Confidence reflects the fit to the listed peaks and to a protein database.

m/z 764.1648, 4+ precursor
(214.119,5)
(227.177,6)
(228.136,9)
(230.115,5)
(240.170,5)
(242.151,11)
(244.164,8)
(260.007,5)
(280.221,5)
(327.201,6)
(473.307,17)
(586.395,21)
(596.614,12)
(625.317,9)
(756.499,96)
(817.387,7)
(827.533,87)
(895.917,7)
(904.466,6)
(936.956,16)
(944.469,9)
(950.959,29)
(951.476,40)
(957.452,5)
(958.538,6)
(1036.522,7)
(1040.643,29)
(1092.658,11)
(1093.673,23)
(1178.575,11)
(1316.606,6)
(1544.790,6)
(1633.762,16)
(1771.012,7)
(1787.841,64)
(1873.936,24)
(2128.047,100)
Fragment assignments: internal-GGV = 214.119, internal-IL = 227.177, internal-NL = 228.136, internal-IQ = 242.151, internal-LGGV = 327.201, y5 = 473.307, y6 = 586.395, b17+++ = 596.614, y8 = 756.499, b15++ = 817.387, y9 = 827.533, b9 = 944.469, b18++ = 950.959, y12 = 1040.643, b15 = 1633.762, b17 = 1787.841, b21 = 2128.047
Likeliest peptide: LGIQDTC[Carbamidomethyl]GVHNLHGMPGILGGVAGILAAALK
ID confidence: 90%
Mods: carbamidomethylation on C7 | Chemical formula: C134H225N39O38S2 | Calculated monoisotopic mass: 3052.6314 Da | Error: -0.4 ppm | Intensity explained: 71% | Backbone bonds with an ion: 10 of 30 | Protein match: Ammonium transporter Rh type A (rhag, Q7T067) | Protein's organism: Danio rerio | Measured neutral mass: 3052.630 Da | Stretches of unproven order: L1-V9, H10-M15, P16-G17, G24-I25, A27-K31

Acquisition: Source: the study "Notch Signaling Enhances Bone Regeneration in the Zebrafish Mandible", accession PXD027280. Sample origin: Danio rerio. Conditions of this sample: material: regenerating mandible tissue. The enzyme used for digestion was trypsin. Acquired on Q Exactive HF. The peak lists were processed by MaxQuant, which moves fragments of known charge to their 1+ m/z.